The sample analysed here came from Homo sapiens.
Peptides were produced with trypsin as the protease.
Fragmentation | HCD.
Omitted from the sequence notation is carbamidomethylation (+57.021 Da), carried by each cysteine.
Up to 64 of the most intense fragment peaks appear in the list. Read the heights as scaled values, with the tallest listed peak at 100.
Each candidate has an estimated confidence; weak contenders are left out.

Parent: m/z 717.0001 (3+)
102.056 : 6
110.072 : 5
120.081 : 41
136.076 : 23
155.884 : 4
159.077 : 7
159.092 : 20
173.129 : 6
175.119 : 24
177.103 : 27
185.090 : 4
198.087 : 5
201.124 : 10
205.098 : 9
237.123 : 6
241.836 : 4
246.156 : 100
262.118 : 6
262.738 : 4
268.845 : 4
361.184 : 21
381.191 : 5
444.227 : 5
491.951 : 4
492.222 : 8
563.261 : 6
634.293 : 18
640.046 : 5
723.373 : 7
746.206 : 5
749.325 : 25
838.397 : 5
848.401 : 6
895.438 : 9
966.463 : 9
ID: GFGFVTYATVEEVDAAMN[Deamidated]AR
Reliability: very high, 99%
Mods: deamidation on N18
Formula: C95H141N23O32S
Calculated monoisotopic mass: 2147.9834 Da
Precursor mass error: -2.3 ppm
Bonds covered: 10 of 19
Residues the ladder does not order: G1-F2, F4-E12
Interpreted peaks: imm(E) 102.056, imm(F) 120.081, imm(Y) 136.076, internal-VT-CO 173.129, y1 175.119, a2 177.103, internal-VT 201.124, b2 205.098, y2 246.156, b3 262.118, y3 361.184, y4 492.222, y5 563.261, y6 634.293, y7 749.325, y8 848.401